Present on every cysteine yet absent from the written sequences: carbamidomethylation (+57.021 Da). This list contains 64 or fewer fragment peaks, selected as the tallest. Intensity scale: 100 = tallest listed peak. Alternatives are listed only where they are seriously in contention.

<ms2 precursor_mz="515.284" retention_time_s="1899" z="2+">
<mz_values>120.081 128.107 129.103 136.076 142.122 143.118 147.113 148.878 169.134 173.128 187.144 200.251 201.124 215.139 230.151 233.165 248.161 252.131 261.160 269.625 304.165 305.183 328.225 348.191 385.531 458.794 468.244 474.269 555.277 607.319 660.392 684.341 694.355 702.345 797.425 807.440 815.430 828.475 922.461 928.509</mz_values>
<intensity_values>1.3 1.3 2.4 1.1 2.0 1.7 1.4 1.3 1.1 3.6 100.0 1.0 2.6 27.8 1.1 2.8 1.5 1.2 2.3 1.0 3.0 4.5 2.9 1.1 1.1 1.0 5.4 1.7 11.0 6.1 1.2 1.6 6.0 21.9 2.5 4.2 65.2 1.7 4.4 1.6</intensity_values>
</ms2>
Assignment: TILFSYGTK (prob. 99%)
Modifications: none; Formula: C49H76N10O14; Theoretical neutral mass: 1028.5542 Da; Share of listed intensity explained: 85%; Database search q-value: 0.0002; From protein: Pentraxin-related protein PTX3 (PTX3, P26022); Organism: Homo sapiens; Neutral mass: 1028.553 Da
Marked peaks:
imm F 120.081
y1-H2O 129.103
imm Y 136.076
y1 147.113
a2 187.144
b2 215.139
y2-H2O 230.151
internal-LF-CO 233.165
y2 248.161
internal-LF 261.160
y5-NH3^2 269.625
y3 305.183
b3 328.225
internal-LFS 348.191
y4 468.244
y5 555.277
y6-H2O 684.341
y6 702.345
y7-H2O 797.425
y7 815.430
y8 928.509

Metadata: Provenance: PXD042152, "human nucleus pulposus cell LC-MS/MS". The origin of the sample is Homo sapiens. Recorded for this sample: material: nucleus pulposus cells; treatment: antibody immunoprecipitation; extract: co-immunoprecipitate, SDS-PAGE in-gel digest. Proteolysis was carried out with trypsin. Fragmentation: HCD; instrument: Q Exactive.